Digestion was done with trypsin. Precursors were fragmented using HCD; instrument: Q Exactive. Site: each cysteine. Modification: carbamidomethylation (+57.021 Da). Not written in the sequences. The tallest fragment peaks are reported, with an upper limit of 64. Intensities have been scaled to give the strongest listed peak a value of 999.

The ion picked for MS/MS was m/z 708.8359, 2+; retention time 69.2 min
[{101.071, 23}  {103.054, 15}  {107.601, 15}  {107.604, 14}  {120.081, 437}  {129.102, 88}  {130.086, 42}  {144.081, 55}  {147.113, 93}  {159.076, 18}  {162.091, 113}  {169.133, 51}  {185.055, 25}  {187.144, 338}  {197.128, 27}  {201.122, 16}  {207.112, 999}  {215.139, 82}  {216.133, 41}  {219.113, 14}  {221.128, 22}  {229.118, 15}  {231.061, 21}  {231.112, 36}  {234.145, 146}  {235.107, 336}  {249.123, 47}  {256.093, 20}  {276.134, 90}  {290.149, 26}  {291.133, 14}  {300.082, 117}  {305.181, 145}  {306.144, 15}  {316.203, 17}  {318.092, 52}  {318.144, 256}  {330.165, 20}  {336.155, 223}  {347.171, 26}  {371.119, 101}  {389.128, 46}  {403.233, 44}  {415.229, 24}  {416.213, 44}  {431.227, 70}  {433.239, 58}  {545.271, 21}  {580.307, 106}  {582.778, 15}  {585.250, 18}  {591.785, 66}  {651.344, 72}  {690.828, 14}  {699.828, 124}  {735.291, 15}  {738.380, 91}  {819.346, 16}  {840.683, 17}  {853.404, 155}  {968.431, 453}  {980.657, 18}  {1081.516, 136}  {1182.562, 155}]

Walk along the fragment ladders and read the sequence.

Precursor: m/z 708.8359; charge: 2+; neutral mass: 1415.657 Da.

Series: y; read from: C-terminus; start: water plus a proton (19.018):
y1 147.113: +128.095 = K
y2 234.145: +87.032 = S
y3 305.181: +71.036 = A
y4 433.239: +128.058 = Q
y5 580.307: +147.068 = F
y6 651.344: +71.037 = A
y7 738.380: +87.036 = S
y8 853.404: +115.024 = D
y9 968.431: +115.027 = D
y10 1081.516: +113.085 = L/I
y11 1182.562: +101.046 = T
From: last y ion; to: whole peptide (MH+); difference: 234.10 = a gap that may be A + Y, or F + S, or H + P (this step gives no order)

The b-ion series, read from the N-terminus, with a start of 1.007 (one proton):
b2 235.107: +234.100 = a gap that may be A + Y, or F + S, or H + P (this step gives no order)
b3 336.155: +101.048 = T

So far the sequence reads <234.100>TLDDSAFQASK, with masses in place of the unread parts. I and L are not distinguished.

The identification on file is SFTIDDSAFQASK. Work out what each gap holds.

- SF: calculated 234.100, observed 234.100
The whole peptide comes to 1415.657 Da, against 1415.657 measured.

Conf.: 0.99
Fragment ions:
- 101.071: Imm-Q
- 120.081: Imm-F
- 129.102: y1-H2O
- 130.086: y1-NH3
- 147.113: y1
- 159.076: int(SA)
- 187.144: int(TI-CO)
- 197.128: int(TI-H2O)
- 201.122: int(ID-CO)
- 207.112: a2
- 215.139: int(TI)
- 216.133: y2-H2O
- 219.113: int(AF)
- 221.128: int(FT-CO)
- 229.118: int(ID)
- 231.061: int(DD)
- 231.112: int(FT-H2O)
- 234.145: y2
- 235.107: b2
- 249.123: int(FT)
- 276.134: int(FQ)
- 300.082: int(DDS-H2O)
- 305.181: y3
- 306.144: int(SAF)
- 318.092: int(DDS)
- 318.144: b3-H2O
- 330.165: int(TID)
- 336.155: b3
- 347.171: int(AFQ)
- 389.128: int(DDSA)
- 415.229: y4-H2O
- 416.213: y4-NH3
- 431.227: b4-H2O
- 433.239: y4
- 580.307: y5
- 582.778: y11-H2O++
- 591.785: y11++
- 651.344: y6
- 699.828: prec-H2O++
- 738.380: y7
- 819.346: b8-H2O
- 853.404: y8
- 968.431: y9
- 1081.516: y10
- 1182.562: y11